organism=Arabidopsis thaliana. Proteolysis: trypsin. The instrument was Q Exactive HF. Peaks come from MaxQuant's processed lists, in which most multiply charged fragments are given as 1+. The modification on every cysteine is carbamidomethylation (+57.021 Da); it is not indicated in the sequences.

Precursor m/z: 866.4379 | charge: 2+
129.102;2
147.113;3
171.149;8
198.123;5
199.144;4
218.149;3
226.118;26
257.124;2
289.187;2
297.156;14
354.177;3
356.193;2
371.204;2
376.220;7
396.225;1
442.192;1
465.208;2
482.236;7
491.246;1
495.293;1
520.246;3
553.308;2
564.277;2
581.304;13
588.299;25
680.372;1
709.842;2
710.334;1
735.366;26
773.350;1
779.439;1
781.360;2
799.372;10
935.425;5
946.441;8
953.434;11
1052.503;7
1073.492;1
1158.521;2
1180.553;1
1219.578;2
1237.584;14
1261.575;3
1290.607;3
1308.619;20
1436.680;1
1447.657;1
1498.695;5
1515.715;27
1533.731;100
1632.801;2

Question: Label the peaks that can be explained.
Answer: 129.102 is y1-H2O; 147.113 is y1; 171.149 is a2; 198.123 is PQ-CO internal; 199.144 is b2; 218.149 is y2; 226.118 is PQ internal; 257.124 is QAG internal; 289.187 is y3; 297.156 is PQA internal; 354.177 is PQAG internal; 356.193 is AGQV internal; 376.220 is y4; 396.225 is VPQA internal; 442.192 is PDSAA internal; 482.236 is PQAGQ internal; 491.246 is y5; 495.293 is b5; 581.304 is PQAGQV internal; 588.299 is y6; 680.372 is b7; 709.842 is y13-H2O^2+; 710.334 is y13-NH3^2+; 735.366 is y7; 779.439 is b8; 935.425 is y8-H2O; 953.434 is y8; 1052.503 is y9; 1180.553 is y10; 1219.578 is y11-H2O; 1237.584 is y11; 1290.607 is y12-H2O; 1308.619 is y12; 1436.680 is y13; 1515.715 is y14-H2O; 1533.731 is y14; 1632.801 is y15

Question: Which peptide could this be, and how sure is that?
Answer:
1) VVPQAGQVW[Dioxidation]FPDSAAK - 0.90

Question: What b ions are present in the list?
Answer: b2, b5, b7 and b8.

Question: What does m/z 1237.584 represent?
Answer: The peak at m/z 1237.584 is y11: the last 11 residues (GQVWFPDSAAK), charge 1+.